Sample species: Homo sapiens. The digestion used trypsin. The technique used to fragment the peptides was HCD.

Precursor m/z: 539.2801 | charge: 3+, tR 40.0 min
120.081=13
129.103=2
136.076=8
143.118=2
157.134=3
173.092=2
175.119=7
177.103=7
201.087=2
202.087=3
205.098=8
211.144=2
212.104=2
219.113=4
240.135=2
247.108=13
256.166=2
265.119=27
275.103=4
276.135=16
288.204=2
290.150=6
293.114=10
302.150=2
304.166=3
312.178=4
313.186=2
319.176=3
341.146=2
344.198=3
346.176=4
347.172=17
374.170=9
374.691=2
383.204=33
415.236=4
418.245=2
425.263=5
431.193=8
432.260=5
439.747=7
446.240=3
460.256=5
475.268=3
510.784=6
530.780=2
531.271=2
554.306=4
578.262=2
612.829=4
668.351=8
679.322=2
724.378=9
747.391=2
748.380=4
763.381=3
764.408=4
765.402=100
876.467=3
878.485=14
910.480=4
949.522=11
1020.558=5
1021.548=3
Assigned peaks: 175.119 y1 +R; 312.178 y2 +H; 425.263 y3 +L; 554.306 y4 +Q[Deamidated]; 668.351 y5 +N; 765.402 y6 +P; 383.204 y6++; 878.485 y7 +L; 439.747 y7++; 949.522 y8 +A; 475.268 y8++; 1020.558 y9 +A; 510.784 y9++; 612.829 y11++ +GF; 293.114 b2 +EY; 748.380 y6-NH3; 374.691 y6-NH3++; 275.103 b2-H2O; 374.170 b3-H2O; 431.193 b4-H2O; 578.262 b5-H2O; 265.119 a2; 177.103 int. GF-CO; 205.098 int. GF; 211.144 int. LP; 212.104 int. PN; 219.113 int. FA; 256.166 int. AAL; 276.135 int. GFA; 290.150 int. FAA; 304.166 int. VGF; 341.146 int. PNQ[Deamidated]; 347.172 int. GFAA; 120.081 Imm-F; 136.076 Imm-Y
Sequence: EYVGFAALPNQ[Deamidated]LHR
Est. probability: 95%
Next best: -
Modified residues: deamidation on Q11 | Mass error: +1.9 ppm | Intensity explained: 79% | Protein match: Septin-1 (SEPTIN1, Q8WYJ6) | Location: 9-22 | Stretches of unproven order: E1-Y2, G4-F5